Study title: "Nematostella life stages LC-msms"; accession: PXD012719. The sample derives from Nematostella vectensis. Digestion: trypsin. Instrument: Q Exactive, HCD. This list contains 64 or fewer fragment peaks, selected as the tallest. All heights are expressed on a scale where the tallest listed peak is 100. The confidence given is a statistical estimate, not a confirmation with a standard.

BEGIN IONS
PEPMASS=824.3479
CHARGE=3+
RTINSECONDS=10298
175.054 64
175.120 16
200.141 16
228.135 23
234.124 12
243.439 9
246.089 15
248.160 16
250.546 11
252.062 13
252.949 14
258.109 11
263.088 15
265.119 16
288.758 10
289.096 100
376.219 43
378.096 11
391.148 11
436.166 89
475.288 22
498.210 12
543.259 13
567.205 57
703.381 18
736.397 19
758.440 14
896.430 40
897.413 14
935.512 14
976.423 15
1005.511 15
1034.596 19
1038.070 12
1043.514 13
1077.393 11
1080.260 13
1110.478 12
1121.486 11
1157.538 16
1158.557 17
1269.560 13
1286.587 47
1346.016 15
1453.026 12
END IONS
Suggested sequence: (+43.01)-MNFMMMENIENFC(+57.02)NFVQTK - probable
PTMs: carbamylation on the N-terminus and carbamidomethylation on C13
Elemental formula: C105H159N27O32S5
Calculated mass: 2470.0248 Da
Precursor mass error: -1.2 ppm
Share of listed intensity explained: 61%
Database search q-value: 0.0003
Annotated peaks: 175.054: b1; 200.141: int(NI-CO); 228.135: int(NI); 248.160: y2; 263.088: int(MM); 289.096: b2; 376.219: y3; 436.166: b3; 475.288: y4; 567.205: b4; 736.397: y6; 896.430: y7; 1043.514: y8; 1157.538: y9; 1269.560: y10-NH3; 1286.587: y10